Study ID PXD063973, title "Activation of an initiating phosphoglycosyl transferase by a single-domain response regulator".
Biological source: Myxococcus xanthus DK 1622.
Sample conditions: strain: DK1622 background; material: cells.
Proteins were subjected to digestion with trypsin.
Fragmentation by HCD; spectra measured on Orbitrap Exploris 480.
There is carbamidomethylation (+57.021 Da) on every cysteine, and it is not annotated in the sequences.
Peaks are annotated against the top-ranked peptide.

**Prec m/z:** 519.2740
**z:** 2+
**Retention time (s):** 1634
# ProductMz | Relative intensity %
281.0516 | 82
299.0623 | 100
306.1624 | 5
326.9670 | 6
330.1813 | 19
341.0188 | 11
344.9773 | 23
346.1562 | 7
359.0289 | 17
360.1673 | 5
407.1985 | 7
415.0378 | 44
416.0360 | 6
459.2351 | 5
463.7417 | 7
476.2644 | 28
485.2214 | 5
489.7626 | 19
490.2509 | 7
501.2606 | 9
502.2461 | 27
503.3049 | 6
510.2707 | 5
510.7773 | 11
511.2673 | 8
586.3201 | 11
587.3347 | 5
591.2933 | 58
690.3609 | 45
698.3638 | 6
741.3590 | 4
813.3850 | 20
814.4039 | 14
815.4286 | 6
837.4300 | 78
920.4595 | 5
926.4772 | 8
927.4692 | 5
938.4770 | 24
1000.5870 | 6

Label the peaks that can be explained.
y2 +MR (306.16), y4 +GL (476.26), y5 +D (591.29), y6 +V (690.36), y7 +F (837.43), y8 +T (938.48), y4-NH3 (459.24), y8-H2O (920.46), b3-H2O (330.18), p-H2O(2+) (510.27)

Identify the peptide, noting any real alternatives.
VTFVDGLMR
Confidence: 99%
Next best: none in contention